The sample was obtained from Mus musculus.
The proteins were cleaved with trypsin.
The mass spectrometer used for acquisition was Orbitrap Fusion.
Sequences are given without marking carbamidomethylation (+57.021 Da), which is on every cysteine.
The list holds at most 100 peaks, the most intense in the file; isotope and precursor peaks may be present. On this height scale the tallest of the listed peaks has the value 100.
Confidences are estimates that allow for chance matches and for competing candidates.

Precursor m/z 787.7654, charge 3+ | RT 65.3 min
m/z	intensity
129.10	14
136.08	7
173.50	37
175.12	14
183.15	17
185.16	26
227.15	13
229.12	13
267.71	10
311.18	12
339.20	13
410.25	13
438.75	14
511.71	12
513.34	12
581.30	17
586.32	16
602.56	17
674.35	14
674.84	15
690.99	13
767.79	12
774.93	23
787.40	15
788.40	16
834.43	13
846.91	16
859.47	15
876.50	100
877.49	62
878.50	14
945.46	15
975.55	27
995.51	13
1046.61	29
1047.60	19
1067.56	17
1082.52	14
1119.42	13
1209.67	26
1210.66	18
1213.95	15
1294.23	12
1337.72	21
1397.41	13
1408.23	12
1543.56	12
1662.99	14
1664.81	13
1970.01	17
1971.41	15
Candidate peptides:
* VLQSLGSEPIQYAVPVVKYDR (confidence 90%)
PTMs: none | Mass error: +0.2 ppm | Intensity explained: 35% | Cleavages seen: 7 of 20 | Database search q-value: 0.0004 | Taxon: Mus musculus
Matched peaks:
y_7	876.50
y_9	1046.61
y_8	975.55
a_2	185.16
y_10	1209.67
y_11	1337.72
y_9 iso1	1047.60
y_4	581.30
y_7-NH3	859.47
y_7²⁺	438.75
y_1	175.12
internal PIQ	339.20
imm Y	136.08